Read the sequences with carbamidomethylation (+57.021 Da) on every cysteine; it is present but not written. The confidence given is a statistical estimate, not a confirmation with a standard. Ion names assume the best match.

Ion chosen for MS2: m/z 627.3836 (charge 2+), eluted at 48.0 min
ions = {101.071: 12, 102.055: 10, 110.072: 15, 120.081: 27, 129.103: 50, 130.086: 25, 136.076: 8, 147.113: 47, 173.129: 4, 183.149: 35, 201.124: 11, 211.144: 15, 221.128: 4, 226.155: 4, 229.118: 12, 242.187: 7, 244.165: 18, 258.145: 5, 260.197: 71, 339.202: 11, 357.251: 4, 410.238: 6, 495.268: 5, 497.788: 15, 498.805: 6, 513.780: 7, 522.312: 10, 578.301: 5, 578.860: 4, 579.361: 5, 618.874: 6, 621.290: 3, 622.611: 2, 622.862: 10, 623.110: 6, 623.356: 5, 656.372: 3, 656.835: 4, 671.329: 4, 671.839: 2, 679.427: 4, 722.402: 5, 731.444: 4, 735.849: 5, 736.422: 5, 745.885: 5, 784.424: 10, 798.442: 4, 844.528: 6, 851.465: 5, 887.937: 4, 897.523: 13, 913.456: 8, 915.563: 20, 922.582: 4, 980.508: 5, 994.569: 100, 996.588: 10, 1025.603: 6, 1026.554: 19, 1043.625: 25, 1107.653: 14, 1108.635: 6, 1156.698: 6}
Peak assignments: 147.113: y1+; 260.197: y2+; 731.444: y6+; 844.528: y7+; 915.563: y8+; 1043.625: y9+; 522.312: y9++; 1156.698: y10+; 578.860: y10++; 211.144: b2+; 339.202: b3+; 410.238: b4+; 679.427: b6+; 994.569: b9+; 497.788: b9++; 1107.653: b10+; 129.103: y1-H2O+; 130.086: y1-NH3+; 242.187: y2-H2O+; 1025.603: y9-H2O+; 183.149: a2+; 618.874: parent-NH3++; 173.129: int VT-CO; 201.124: int VT; 229.118: int DL; 101.071: imm. Q; 579.361: y10++ isotope
Likeliest peptide: PLQALRVTDLK
Estimated probability: 0.99
Mods: none; Chemical formula: C56H100N16O16; Calculated monoisotopic mass: 1252.7503 Da; Intensity explained: 67%; Cleavages seen: 8 of 10; Source protein: Apoptotic chromatin condensation inducer in the nucleus (ACIN1, Q9UKV3); Species: Homo sapiens; Neutral mass: 1252.753 Da; Residues whose order the peaks leave open: V7-D9

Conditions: The sample originates from Homo sapiens. Sample conditions: strain: U2OS; treatment: untreated; time: 0 h; extract: His10-SUMO-2 conjugate purification (denaturing). Proteolysis: trypsin. Fragmentation mode: HCD.